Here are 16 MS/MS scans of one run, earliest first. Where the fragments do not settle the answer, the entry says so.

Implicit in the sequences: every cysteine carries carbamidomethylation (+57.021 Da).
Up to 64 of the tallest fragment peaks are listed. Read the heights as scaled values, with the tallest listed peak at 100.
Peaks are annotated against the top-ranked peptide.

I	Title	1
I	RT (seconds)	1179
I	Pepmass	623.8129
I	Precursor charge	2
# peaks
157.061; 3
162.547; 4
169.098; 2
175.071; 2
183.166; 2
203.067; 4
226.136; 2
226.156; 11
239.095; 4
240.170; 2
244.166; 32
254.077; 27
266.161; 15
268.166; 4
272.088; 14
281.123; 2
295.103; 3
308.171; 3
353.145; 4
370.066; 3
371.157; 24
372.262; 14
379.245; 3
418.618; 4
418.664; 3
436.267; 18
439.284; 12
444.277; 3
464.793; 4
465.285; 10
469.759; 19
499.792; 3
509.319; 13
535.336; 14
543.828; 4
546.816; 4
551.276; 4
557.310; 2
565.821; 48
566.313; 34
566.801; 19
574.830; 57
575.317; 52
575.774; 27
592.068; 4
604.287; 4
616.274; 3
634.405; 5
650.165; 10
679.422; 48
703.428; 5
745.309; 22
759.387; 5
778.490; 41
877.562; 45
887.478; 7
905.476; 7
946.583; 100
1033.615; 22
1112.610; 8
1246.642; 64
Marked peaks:
y2 +PK	244.166
y3 +K	372.262
y4 +H	509.319
y6 +GI	679.422
y7 +V	778.490
y8 +V	877.562
y8^2	439.284
b2 +DS	203.067
b3 +S[Phospho]	370.066
y2-18	226.156
y9-98	946.583
y10-98	1033.615
b3-98	272.088
b4-98	371.157
b9-98	905.476
a2	175.071
precursor-98^2	574.830
internal HK	266.161
internal GIH	308.171
internal IHK	379.245
internal GIHK	436.267
Interpretation: DSS[Phospho]VVGIHKPK 0.98
Mods: phosphorylation on S3
Cleavages seen: 7 of 10
Residues the ladder does not order: D1-S2, G6-I7, P10-K11

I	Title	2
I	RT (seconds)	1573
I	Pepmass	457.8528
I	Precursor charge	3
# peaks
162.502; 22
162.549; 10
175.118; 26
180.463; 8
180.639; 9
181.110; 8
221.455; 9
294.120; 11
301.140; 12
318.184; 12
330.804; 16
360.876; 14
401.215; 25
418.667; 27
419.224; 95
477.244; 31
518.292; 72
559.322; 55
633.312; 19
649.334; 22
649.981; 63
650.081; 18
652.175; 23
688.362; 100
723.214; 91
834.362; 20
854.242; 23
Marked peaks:
y4	419.224
y5 +V	518.292
y6 +M	649.334
b5	652.175
b6 +A	723.214
b7 +M	854.242
y4-18	401.215
b3-98	294.120
Interpretation: S[Phospho]HSMEAMVGSQK 0.50; else SHS[Phospho]MEAMVGSQK 0.35
The fragments leave the site open.

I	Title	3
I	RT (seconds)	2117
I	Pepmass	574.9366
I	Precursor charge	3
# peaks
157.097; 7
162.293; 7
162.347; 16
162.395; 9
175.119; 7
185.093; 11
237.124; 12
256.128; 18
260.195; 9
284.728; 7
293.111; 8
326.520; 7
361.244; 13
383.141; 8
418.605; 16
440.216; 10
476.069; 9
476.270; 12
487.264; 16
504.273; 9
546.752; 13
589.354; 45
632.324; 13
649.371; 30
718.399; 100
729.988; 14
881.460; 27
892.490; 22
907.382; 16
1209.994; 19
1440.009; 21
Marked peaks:
y2 +IK	260.195
y3 +T	361.244
y4 +D	476.270
y5 +L	589.354
y6 +E	718.399
y7 +Y	881.460
b4	487.264
internal YE	293.111
Interpretation: KRSDS[Phospho]STYELDTIK 0.50; else KRSDSS[Phospho]TYELDTIK 0.35; else KRS[Phospho]DSSTYELDTIK 0.10; else KRSDSST[Phospho]YELDTIK 0.05
The fragments leave the site open.

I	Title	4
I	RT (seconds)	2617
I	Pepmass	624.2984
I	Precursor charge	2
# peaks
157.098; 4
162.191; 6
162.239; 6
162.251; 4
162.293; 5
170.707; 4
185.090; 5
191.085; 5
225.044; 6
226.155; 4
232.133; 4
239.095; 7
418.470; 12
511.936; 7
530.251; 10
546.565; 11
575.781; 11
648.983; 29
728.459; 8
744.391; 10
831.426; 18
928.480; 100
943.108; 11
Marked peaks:
y7	744.391
y8 +S	831.426
y9 +P	928.480
Interpretation: DGFPSGEQSPVK 0.90
Mods: none
Cleavages seen: 3 of 11
Residues the ladder does not order: D1-F3, G6-K12

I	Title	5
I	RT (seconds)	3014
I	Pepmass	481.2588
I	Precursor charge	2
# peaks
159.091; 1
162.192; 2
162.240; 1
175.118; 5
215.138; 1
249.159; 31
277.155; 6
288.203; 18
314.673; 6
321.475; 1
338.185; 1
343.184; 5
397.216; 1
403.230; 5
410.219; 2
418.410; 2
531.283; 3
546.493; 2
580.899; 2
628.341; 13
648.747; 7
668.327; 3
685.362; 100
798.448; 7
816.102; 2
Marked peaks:
y1 +R	175.118
y2 +L	288.203
y3 +D	403.230
y4 +Q	531.283
y5 +P	628.341
y5^2	314.673
y6 +G	685.362
y6^2	343.184
y7 +L	798.448
b2 +YL	277.155
a2	249.159
Interpretation: YLGPQDLR 0.99
Mods: none
Cleavages seen: 7 of 7
Residues the ladder does not order: none

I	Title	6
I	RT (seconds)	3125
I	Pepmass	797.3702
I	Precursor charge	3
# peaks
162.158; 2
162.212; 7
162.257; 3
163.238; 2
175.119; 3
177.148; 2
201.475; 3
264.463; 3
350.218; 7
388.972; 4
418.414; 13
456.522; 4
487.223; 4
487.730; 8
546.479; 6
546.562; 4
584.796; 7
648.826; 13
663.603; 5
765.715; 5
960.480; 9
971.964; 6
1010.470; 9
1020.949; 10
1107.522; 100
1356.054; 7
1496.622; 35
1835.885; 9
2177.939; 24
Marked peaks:
y1 +R	175.119
y9	1010.470
y10 +P	1107.522
y19^2	1020.949
y20 +H	2177.939
b3 +LVH	350.218
y19-98^2	971.964
b10-98	960.480
Interpretation: LVHSGPDKGS[Phospho]PQPGGELCFATR 0.80; else LVHS[Phospho]GPDKGSPQPGGELCFATR 0.10
The fragments leave the site open.

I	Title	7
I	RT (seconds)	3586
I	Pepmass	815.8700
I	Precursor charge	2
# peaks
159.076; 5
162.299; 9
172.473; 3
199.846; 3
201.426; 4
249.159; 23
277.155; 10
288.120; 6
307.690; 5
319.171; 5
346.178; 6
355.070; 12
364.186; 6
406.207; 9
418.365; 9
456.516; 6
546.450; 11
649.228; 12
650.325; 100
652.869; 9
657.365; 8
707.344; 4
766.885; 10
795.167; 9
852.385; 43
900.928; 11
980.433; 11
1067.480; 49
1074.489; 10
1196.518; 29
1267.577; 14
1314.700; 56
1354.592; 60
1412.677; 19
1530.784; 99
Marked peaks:
y3 +SGR	319.171
y4 +S	406.207
y6 +PF	650.325
y8 +SD	852.385
y9 +Q	980.433
y10 +S	1067.480
y11 +E	1196.518
y12 +A	1267.577
y13 +S	1354.592
b2 +LY	277.155
b3 +S	364.186
b3-18	346.178
a2	249.159
internal SA	159.076
internal SAE	288.120
Interpretation: LYSAESQSDPFSSGR 0.99
Mods: none
Cleavages seen: 9 of 14
Residues the ladder does not order: L1-Y2, S8-D9, P10-F11, S13-R15

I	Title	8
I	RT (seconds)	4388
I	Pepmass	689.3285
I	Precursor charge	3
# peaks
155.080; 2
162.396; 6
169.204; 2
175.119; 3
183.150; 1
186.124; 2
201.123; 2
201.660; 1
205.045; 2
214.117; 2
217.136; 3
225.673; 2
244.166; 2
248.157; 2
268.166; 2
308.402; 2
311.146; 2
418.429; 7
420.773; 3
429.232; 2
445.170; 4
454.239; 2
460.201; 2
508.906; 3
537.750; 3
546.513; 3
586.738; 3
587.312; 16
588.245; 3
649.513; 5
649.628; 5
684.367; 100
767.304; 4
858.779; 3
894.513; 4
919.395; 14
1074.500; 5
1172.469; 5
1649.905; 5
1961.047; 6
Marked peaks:
y2 +TK	248.157
y6	587.312
y7 +P	684.367
b6	767.304
b10	1172.469
b10^2	586.738
b4-98	454.239
b10-98	1074.500
b10-98^2	537.750
internal GP	155.080
internal GPL	268.166
Interpretation: RDS[Phospho]LTNFSNGPLPPGGQTK 0.75; else RDSLT[Phospho]NFSNGPLPPGGQTK 0.10; else none of these 0.15
The fragments leave the site open.

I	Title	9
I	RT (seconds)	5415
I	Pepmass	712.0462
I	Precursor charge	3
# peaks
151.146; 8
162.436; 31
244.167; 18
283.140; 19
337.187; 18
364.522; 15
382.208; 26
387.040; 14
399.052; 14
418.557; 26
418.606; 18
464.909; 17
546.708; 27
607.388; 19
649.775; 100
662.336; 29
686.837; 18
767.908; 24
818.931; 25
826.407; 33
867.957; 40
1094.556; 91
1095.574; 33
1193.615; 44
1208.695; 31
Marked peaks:
y2 +PK	244.167
y11	1094.556
y12 +V	1193.615
y17^2	767.908
y19^2 +VT	867.957
b4-18	283.140
b5-18	382.208
Interpretation: GGVSVVTGGVGAVGSAVAGKVT[Phospho]PK 0.55; else GGVSVVTGGVGAVGS[Phospho]AVAGKVTPK 0.05; else none of these 0.40
The fragments leave the site open.

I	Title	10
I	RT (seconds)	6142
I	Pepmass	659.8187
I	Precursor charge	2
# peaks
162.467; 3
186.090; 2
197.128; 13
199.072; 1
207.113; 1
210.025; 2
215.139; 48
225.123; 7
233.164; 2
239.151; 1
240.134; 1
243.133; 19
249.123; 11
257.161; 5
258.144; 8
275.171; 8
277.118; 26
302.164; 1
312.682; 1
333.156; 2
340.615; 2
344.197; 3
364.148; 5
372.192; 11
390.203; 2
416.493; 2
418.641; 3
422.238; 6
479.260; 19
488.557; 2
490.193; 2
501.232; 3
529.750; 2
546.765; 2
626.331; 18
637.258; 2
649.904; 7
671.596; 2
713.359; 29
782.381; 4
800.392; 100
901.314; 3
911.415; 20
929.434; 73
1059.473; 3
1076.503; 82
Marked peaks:
y2 +QK	275.171
y3 +F	422.238
y4 +G	479.260
y5 +F	626.331
y6 +S	713.359
y7 +S	800.392
y8 +E	929.434
y9 +F	1076.503
b2 +EL	243.133
b3 +F	390.203
y2-18	257.161
y2-17	258.144
y7-18	782.381
y8-18	911.415
y9-17	1059.473
y9-18^2	529.750
b2-18	225.123
b3-18	372.192
b4-18	501.232
a2	215.139
internal FE-28	249.123
internal FE	277.118
internal GFQ	333.156
internal FES	364.148
Interpretation: ELFESSFGFQK 0.99
Mods: none
Cleavages seen: 8 of 10
Residues the ladder does not order: E1-L2, Q10-K11

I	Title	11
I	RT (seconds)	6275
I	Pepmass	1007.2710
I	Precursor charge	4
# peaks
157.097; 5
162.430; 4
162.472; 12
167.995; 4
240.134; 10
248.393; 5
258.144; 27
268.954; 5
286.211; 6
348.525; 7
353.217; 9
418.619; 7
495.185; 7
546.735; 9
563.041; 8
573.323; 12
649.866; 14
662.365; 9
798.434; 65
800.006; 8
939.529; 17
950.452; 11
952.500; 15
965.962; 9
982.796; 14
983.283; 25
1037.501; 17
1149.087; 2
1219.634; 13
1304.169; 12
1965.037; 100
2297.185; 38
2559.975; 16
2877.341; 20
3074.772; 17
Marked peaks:
y5	573.323
y7 +PQ	798.434
y22	2297.185
y22^2	1149.087
b2 +GV	157.097
b3 +T	258.144
b3-18	240.134
b4-18	353.217
Interpretation: GVTIPYRPKPSGS[Phospho]PVIFAGGQAYAVQGQHAIPQPDLTK 0.40; else GVTIPYRPKPS[Phospho]GSPVIFAGGQAYAVQGQHAIPQPDLTK 0.10; else GVTIPY[Phospho]RPKPSGSPVIFAGGQAYAVQGQHAIPQPDLTK 0.05; else none of these 0.45
The fragments leave the site open.

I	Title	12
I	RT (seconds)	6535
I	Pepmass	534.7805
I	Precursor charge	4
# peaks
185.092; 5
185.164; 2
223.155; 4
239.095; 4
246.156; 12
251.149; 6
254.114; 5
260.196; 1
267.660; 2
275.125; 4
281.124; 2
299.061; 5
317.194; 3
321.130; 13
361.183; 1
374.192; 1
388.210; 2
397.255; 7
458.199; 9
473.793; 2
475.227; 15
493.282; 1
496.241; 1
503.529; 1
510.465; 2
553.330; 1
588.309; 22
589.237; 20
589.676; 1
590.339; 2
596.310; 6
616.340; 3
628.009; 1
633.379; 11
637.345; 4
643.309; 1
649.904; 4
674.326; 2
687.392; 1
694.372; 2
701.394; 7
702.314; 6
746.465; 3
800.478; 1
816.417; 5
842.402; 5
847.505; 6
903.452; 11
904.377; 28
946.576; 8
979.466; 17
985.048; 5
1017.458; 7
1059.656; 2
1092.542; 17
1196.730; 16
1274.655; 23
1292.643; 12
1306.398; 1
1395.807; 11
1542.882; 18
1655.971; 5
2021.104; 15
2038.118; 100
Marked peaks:
y2 +IK	260.196
y3 +H	397.255
y4^2 +H	267.660
y5 +V	633.379
y5^2	317.194
y6 +I	746.465
y7 +T	847.505
y8 +V	946.576
y8^2	473.793
y9 +I	1059.656
y10 +H	1196.730
y12 +AQ	1395.807
y13 +F	1542.882
y14 +L	1655.971
y17^2 +PSE	985.048
b3-98	254.114
b5-98	496.241
b6-98	643.309
b8-98	842.402
b9-98	979.466
b10-98	1092.542
b11-98^2	596.310
b12-98	1292.643
internal VHH	374.192
internal HHI	388.210
Interpretation: S[Phospho]PSELFAQHIVTIVHHIK 0.75; else SPS[Phospho]ELFAQHIVTIVHHIK 0.20
The fragments leave the site open.
Likely interfering peptide: ARDDMISDLLNDAR, 3+, precursor 535.60. Ions: y2 246.156, y3 361.183, b4 458.199, y4 475.227, y5 588.309, b5 589.237, y6 701.394, y7 816.417, y8 903.452, b8 904.377, b9 1017.458

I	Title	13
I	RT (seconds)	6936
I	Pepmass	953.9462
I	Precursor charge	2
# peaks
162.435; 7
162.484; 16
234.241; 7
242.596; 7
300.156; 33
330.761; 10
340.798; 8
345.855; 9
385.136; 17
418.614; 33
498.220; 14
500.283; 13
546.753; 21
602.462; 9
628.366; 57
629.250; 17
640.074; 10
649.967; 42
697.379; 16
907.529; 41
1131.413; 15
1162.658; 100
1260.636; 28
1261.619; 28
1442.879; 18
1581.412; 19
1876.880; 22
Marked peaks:
y6	628.366
y12	1260.636
b3 +ADI	300.156
y7-98	697.379
y9-98	907.529
y12-98	1162.658
b6-18	629.250
Interpretation: ADIMSEPSAPIS[Phospho]PGLDVK 0.90
Mods: phosphorylation on S12
Cleavages seen: 3 of 17
Residues the ladder does not order: A1-I3, M4-E6, P7-S12, P13-K18

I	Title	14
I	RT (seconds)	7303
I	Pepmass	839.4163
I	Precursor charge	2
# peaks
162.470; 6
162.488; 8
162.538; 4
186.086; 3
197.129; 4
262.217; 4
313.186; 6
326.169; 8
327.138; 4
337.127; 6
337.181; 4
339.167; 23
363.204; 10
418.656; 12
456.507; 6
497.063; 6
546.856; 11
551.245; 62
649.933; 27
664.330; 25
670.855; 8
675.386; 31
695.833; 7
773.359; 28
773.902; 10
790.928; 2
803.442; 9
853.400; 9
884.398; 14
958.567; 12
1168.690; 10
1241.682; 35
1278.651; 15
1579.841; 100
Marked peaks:
y6	773.359
b3 +[Gln->pyro-Glu]-QIN	339.167
b5 +PD	551.245
b6 +L	664.330
y3-98	363.204
y6-98	675.386
y7-98	803.442
y7-17	884.398
y11-98	1241.682
a2	197.129
internal PSK	313.186
internal PDL	326.169
Interpretation: [Gln->pyro-Glu]-QINPDLLQPSKS[Phospho]FK 0.80; else [Gln->pyro-Glu]-QINPDLLQPS[Phospho]KSFK 0.10
The fragments leave the site open.

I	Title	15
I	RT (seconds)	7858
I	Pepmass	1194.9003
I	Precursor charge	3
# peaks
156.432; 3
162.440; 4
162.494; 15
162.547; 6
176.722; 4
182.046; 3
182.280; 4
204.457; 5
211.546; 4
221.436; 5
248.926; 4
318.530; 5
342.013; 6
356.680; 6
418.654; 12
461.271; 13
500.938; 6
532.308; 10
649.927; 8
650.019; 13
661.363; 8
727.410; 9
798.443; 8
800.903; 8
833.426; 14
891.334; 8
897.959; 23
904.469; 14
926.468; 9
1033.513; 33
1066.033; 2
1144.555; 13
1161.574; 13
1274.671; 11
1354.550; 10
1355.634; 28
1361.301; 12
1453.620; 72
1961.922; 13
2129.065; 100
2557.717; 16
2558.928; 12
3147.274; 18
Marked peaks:
y4	461.271
y5 +A	532.308
y8 +TAE	833.426
y9 +A	904.469
y10 +E	1033.513
y11 +Q	1161.574
y12 +L	1274.671
b12	1354.550
b13 +V	1453.620
y11-17	1144.555
b13-98	1355.634
Interpretation: IQSDVTHS[Phospho]AMFGVPVSQSTQQLQEATAEASLNK 0.35; else IQS[Phospho]DVTHSAMFGVPVSQSTQQLQEATAEASLNK 0.35; else IQSDVT[Phospho]HSAMFGVPVSQSTQQLQEATAEASLNK 0.15
The fragments leave the site open.

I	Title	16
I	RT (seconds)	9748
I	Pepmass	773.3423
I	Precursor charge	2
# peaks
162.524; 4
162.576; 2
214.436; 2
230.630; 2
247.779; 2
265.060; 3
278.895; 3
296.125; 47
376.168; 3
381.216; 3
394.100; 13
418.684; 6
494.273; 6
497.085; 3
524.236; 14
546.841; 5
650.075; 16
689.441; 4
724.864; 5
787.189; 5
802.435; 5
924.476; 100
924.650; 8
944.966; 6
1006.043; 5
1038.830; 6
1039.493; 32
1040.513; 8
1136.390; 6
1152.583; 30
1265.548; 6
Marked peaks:
y4	494.273
y7 +PFW	924.476
y8 +D	1039.493
y9 +I	1152.583
b2 +S[Phospho]P	265.060
b3 +E	394.100
b3-98	296.125
b5-98	524.236
Interpretation: S[Phospho]PEIDPFWYVGR 0.90
Mods: phosphorylation on S1
Cleavages seen: 5 of 11
Residues the ladder does not order: S1-P2, P6-W8, Y9-R12

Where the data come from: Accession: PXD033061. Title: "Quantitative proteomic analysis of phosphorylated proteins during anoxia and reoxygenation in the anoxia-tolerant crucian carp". Sample source (organism): Carassius carassius. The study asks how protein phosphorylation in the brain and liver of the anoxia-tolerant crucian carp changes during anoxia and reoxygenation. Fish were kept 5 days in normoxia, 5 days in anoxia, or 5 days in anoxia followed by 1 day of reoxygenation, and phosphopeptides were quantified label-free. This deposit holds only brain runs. Sample conditions: material: brain; extract: phosphopeptides (TiO2 enrichment). Proteolytic enzyme: trypsin. MS used: Q Exactive.